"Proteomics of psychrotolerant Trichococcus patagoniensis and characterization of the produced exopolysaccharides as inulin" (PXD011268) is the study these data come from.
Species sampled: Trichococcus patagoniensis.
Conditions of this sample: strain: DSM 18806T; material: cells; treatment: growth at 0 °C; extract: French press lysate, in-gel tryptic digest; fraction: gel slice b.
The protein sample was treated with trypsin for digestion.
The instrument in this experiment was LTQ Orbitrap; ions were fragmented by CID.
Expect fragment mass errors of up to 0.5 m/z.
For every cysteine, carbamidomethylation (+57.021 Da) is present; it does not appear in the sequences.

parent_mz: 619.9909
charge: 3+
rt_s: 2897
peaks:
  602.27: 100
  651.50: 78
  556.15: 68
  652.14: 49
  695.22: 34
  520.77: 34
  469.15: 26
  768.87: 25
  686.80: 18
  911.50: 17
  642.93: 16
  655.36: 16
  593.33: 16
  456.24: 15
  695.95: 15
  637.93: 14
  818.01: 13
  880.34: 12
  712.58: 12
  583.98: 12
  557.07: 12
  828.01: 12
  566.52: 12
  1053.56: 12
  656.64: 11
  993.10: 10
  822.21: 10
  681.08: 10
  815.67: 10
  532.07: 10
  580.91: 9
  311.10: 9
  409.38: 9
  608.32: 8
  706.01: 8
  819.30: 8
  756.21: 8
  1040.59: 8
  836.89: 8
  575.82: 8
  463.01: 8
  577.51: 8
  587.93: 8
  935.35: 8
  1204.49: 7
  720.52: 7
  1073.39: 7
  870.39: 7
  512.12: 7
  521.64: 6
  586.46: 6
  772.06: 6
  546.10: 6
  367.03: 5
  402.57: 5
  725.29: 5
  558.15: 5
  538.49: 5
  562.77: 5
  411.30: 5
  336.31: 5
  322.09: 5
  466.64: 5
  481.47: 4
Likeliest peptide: GDSVRVSPLEYVSFFR
Reliability: high
Not ruled out: -
Molecular formula: C85H128N22O25
Matched intensity: 51%
Bonds covered: 7 of 15
Source protein: CvpA family protein (C8U37_10541, A0A2T5IMU3)
Residues: 155-170
Neutral mass: 1856.951 Da
Annotated peaks: 602.27 -> b11++, 651.50 -> b12++, 556.15 -> y4, 695.22 -> b13++, 520.77 -> b10++, 469.15 -> y3, 768.87 -> b14++, 911.50 -> b9, 642.93 -> b12-H2O++, 655.36 -> y5, 593.33 -> b11-H2O++, 456.24 -> b9++, 557.07 -> y4 13C, 1040.59 -> b10, 562.77 -> y14+++, 322.09 -> y2